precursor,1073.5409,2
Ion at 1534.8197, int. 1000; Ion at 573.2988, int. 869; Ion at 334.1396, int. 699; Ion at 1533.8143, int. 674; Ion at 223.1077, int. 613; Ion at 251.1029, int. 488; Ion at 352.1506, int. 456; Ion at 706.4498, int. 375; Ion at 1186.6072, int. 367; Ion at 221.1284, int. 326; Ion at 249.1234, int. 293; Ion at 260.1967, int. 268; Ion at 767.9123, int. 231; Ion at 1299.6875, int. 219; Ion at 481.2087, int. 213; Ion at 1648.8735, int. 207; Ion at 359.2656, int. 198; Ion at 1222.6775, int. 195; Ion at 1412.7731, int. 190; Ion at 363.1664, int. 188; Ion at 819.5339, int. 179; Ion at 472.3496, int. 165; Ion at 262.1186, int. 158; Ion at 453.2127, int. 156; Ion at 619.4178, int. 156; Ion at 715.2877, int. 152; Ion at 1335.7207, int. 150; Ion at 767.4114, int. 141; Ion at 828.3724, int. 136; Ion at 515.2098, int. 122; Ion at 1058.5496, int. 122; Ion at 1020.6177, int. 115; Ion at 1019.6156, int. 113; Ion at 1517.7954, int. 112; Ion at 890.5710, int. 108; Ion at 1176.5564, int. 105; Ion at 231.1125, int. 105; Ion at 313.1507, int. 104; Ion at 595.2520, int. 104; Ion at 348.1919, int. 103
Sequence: SYTFNPTNSDEAISFLVIK (99%)
PTMs: none
Chemical formula: C98H148N22O32
Matched intensity: 73%
Bond coverage: 12 of 18
Organism: Acetivibrio thermocellus
Stretches of unproven order: S1-Y2, F4-N5, P6-T7, N8-D10, I18-K19
Fragment ions:
Ion at 1534.8197, int. 1000 y14+i; Ion at 573.2988, int. 869 n/a; Ion at 334.1396, int. 699 b3-H2O; Ion at 1533.8143, int. 674 y14; Ion at 223.1077, int. 613 a2; Ion at 251.1029, int. 488 b2; Ion at 352.1506, int. 456 b3; Ion at 706.4498, int. 375 y6; Ion at 1186.6072, int. 367 n/a; Ion at 221.1284, int. 326 int. TF-CO; Ion at 249.1234, int. 293 int. TF; Ion at 260.1967, int. 268 y2; Ion at 767.9123, int. 231 y14(2+)+i; Ion at 1299.6875, int. 219 n/a; Ion at 481.2087, int. 213 b4-H2O; Ion at 1648.8735, int. 207 n/a; Ion at 359.2656, int. 198 y3; Ion at 1222.6775, int. 195 n/a; Ion at 1412.7731, int. 190 n/a; Ion at 363.1664, int. 188 int. TFN; Ion at 819.5339, int. 179 y7; Ion at 472.3496, int. 165 y4; Ion at 262.1186, int. 158 int. FN; Ion at 453.2127, int. 156 n/a; Ion at 619.4178, int. 156 y5; Ion at 715.2877, int. 152 n/a; Ion at 1335.7207, int. 150 y12; Ion at 767.4114, int. 141 y14(2+); Ion at 828.3724, int. 136 n/a; Ion at 515.2098, int. 122 int. PTNSD; Ion at 1058.5496, int. 122 n/a; Ion at 1020.6177, int. 115 y9+i; Ion at 1019.6156, int. 113 y9; Ion at 1517.7954, int. 112 n/a; Ion at 890.5710, int. 108 y8; Ion at 1176.5564, int. 105 n/a; Ion at 231.1125, int. 105 int. TF-H2O; Ion at 313.1507, int. 104 int. NPT; Ion at 595.2520, int. 104 b5-H2O; Ion at 348.1919, int. 103 int. ISF

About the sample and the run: Experimental condition: organism: SEM1b microbial consortium (Ruminiclostridium thermocellum, Coprothermobacter proteolyticus, Methanothermobacter thermautotrophicus and others); material: cells from culture; medium: spruce cellulose medium; time: 13 h. The digesting enzyme was trypsin. Acquired on Q Exactive with HCD.